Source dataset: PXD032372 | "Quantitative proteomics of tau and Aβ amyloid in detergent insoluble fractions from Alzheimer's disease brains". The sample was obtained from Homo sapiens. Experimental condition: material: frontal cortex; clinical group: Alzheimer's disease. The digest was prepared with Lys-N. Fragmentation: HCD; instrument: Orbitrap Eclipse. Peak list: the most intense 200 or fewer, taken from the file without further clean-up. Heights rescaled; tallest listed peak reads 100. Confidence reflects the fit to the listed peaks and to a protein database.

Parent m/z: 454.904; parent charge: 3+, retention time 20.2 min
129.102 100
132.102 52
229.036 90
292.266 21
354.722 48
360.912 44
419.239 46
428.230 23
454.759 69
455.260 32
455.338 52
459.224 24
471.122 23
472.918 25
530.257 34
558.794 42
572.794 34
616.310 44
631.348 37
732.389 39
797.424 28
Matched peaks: 132.102: y1, 616.310: b12^2, 732.389: y7, 631.348: y6, 530.257: b5, 572.794: b11^2, 459.224: b4
Best candidate: KSNEATTGRQASL
Probability correct: 99%
Also possible: none
Intensity explained: 29% | Bonds covered: 6 of 12 | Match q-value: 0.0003 | Source protein: Limbic system-associated membrane protein (LSAMP, Q13449) | Protein positions: 225-237 | Protein's organism: Homo sapiens | Measured neutral mass: 1361.690 Da | Stretches of unproven order: K1-E4, G8-A11